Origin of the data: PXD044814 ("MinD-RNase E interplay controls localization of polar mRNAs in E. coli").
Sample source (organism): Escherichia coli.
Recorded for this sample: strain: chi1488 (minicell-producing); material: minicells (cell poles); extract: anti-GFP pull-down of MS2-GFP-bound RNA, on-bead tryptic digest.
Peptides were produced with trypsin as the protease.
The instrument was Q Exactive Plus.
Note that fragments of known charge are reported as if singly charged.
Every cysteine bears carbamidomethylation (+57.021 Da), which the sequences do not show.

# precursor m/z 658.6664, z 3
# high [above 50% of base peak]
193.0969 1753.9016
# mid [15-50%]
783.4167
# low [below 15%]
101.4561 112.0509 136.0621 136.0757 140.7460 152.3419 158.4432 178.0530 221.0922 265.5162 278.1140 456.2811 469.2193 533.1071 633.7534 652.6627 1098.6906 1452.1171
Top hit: GYGMGDAAEGKNIAHQVKK - uncertain
Measured neutral mass: 1972.977 Da
Peak identities:
y17 1753.9016
a2 193.0969
y15^2+ 783.4167
immonium Y 136.0757
b2 221.0922
b3 278.1140
p-H2O^3+ 652.6627